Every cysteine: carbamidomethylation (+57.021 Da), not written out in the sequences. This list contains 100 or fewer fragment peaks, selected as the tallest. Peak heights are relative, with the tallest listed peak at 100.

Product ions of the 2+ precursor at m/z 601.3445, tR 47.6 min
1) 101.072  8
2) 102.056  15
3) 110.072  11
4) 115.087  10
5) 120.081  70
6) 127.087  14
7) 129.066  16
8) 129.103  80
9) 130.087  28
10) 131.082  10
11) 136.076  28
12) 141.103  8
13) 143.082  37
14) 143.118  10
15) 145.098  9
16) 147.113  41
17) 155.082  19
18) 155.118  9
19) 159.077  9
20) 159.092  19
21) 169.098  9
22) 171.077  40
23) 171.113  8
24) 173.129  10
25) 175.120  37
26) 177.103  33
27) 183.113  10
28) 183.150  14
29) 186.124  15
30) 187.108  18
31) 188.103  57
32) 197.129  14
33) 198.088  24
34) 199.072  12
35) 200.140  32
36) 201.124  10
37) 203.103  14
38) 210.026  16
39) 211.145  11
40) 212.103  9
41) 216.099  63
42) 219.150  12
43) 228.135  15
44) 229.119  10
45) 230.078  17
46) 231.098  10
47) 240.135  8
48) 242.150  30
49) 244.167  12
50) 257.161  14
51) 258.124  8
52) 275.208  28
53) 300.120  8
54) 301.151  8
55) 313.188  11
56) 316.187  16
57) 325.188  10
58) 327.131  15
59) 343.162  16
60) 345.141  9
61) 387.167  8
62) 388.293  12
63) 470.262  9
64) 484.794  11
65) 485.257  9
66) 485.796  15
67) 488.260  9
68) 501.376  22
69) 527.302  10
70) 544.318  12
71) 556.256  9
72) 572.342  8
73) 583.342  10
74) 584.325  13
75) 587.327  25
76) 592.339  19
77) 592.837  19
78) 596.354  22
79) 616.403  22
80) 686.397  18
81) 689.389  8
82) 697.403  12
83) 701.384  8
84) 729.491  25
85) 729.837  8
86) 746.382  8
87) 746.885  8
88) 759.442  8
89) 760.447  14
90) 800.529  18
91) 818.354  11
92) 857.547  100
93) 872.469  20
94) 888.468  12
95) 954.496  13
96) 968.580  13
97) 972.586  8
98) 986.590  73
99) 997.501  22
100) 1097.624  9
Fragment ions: 102.056 -> Imm-E | 129.103 -> y1-H2O | 130.087 -> y1-NH3 | 147.113 -> y1 | 188.103 -> a2 | 198.088 -> b2-H2O | 199.072 -> b2-NH3 | 216.099 -> b2 | 242.150 -> int. GAL | 275.208 -> y2 | 327.131 -> b3-H2O | 345.141 -> b3 | 388.293 -> y3 | 484.794 -> y9-H2O^2 | 501.376 -> y4 | 544.318 -> y10^2 | 592.339 -> p-H2O^2 | 592.837 -> p-NH3^2 | 616.403 -> y5 | 729.491 -> y6 | 800.529 -> y7 | 857.547 -> y8 | 968.580 -> y9-H2O | 986.590 -> y9
Peptide: NTEGALDLLKK
Match confidence: secure, 99%
Mods: none
Molecular formula: C52H92N14O18
Calculated mass: 1200.6714 Da
Mass error: +2.5 ppm
Backbone bonds with an ion: 10 of 10
Taxon: Homo sapiens
Precursor neutral mass: 1200.674 Da

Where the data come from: Sample source (organism): Homo sapiens. Recorded for this sample: material: kidney tissue; method: LC-MS/MS, Q Exactive HF. Proteins were subjected to digestion with trypsin. Method used for fragmentation: HCD.